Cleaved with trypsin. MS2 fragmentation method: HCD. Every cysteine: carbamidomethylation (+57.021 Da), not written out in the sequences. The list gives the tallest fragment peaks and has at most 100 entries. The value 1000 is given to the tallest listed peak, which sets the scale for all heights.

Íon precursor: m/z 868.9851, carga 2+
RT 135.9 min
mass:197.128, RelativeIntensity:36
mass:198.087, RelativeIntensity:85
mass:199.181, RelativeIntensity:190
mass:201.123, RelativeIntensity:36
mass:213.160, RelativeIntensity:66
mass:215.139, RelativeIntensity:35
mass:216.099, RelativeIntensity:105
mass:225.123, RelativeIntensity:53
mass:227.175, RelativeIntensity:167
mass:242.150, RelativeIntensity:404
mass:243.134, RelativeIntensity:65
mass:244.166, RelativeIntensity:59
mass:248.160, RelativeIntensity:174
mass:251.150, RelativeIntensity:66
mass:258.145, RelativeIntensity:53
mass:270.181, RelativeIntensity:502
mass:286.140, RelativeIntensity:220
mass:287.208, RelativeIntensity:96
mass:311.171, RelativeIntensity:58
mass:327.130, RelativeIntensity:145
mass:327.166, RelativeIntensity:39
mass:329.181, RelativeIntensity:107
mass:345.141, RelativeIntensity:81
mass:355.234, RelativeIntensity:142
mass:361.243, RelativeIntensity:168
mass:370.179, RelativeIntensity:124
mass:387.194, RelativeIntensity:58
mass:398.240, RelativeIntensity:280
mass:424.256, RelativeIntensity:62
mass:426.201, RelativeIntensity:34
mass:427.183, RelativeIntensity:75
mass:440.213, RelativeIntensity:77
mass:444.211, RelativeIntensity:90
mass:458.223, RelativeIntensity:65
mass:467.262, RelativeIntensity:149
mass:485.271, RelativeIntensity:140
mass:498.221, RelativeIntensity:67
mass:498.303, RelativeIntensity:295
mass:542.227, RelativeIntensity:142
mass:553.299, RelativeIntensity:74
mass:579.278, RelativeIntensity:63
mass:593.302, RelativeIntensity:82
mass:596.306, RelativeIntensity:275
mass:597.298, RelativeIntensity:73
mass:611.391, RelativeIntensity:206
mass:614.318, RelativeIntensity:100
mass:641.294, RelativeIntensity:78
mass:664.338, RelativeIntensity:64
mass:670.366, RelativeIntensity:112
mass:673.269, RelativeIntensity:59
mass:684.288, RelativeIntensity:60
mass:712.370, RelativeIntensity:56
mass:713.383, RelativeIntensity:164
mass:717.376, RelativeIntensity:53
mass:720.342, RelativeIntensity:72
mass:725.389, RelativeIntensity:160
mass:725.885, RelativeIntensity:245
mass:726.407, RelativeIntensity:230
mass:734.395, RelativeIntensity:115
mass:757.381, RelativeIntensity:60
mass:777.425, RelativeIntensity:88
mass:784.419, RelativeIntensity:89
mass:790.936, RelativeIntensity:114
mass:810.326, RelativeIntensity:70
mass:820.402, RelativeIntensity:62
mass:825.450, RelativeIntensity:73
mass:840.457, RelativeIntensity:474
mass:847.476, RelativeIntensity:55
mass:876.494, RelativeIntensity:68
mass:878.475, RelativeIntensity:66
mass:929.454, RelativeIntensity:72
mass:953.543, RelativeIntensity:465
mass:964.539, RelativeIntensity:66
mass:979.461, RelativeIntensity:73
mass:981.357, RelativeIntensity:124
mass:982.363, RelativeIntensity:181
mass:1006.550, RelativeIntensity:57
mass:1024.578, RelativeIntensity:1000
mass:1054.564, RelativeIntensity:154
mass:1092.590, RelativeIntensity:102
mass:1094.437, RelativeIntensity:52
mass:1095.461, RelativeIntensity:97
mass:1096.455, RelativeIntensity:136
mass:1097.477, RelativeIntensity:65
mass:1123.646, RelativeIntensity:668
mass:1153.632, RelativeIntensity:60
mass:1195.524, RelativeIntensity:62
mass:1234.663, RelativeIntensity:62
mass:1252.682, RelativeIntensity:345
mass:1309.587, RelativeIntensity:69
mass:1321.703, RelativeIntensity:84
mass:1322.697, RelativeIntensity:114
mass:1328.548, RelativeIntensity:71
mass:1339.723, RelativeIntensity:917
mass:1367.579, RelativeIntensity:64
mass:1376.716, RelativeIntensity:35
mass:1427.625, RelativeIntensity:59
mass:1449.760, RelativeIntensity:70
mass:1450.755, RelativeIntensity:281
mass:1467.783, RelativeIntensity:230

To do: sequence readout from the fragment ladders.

Since the precursor at m/z 868.9851 has charge 2+, its neutral mass is 1735.956 Da.

y ions, from the C-terminus, starting at water plus a proton (19.018):
y2 248.160: +229.142 = a gap (could be K + T, in either order)
y3 361.243: +113.083 = L/I
y4 498.303: +137.060 = H
y5 611.391: +113.088 = L/I
y6 726.407: +115.016 = D
y7 840.457: +114.050 = N
y8 953.543: +113.086 = L/I
y9 1024.578: +71.035 = A
y10 1123.646: +99.068 = V
y11 1252.682: +129.036 = E
y12 1339.723: +87.041 = S
y13 1467.783: +128.060 = Q
Delta mass, final y ion to intact peptide (MH+): 269.18 = a gap (could be L/I + R, in either order)

Beginning at a proton (1.007), read the b ions from the N-terminus:
b2 270.181: +269.174 = a gap (could be L/I + R, in either order)
b3 398.240: +128.059 = Q
b4 485.271: +87.031 = S
b5 614.318: +129.047 = E
b6 713.383: +99.065 = V
b7 784.419: +71.036 = A
b(n) 1376.716: +592.297 = an unassigned stretch
MH+ minus water minus the last b ion: 342.24 = an unassigned stretch

Putting the steps together: [269.174 Da]QSEVALNDLHL[229.142 Da]. This is not a full sequence. L is written for L/I.

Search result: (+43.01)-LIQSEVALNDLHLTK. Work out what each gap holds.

(+43.01)-LI weighs 269.174, for the gap of 269.174.
TK weighs 229.143, for the gap of 229.142.
Peptide mass: 1735.947 Da (calculated).

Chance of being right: 0.99
Matched peaks:
- int LT-H2O, 197.128
- int QS-H2O, 198.087
- int LT, 215.139
- int QS, 216.099
- int IQ, 242.150
- y2, 248.160
- int LH, 251.150
- b2, 270.181
- int IQS-H2O, 311.171
- int QSE-H2O, 327.130
- int IQS, 329.181
- int QSE, 345.141
- y3, 361.243
- b3, 398.240
- int QSEV, 444.211
- int IQSE, 458.223
- b4-H2O, 467.262
- b4, 485.271
- y4, 498.303
- b5-H2O, 596.306
- y5, 611.391
- b5, 614.318
- y12 2+, 670.366
- b6, 713.383
- y13-H2O 2+, 725.389
- y13-NH3 2+, 725.885
- y6, 726.407
- y13 2+, 734.395
- b7, 784.419
- y14 2+, 790.936
- y7, 840.457
- y8, 953.543
- y9, 1024.578
- y10, 1123.646
- y11, 1252.682
- y12-H2O, 1321.703
- y12-NH3, 1322.697
- y12, 1339.723
- b12, 1376.716
- y13-H2O, 1449.760
- y13-NH3, 1450.755
- y13, 1467.783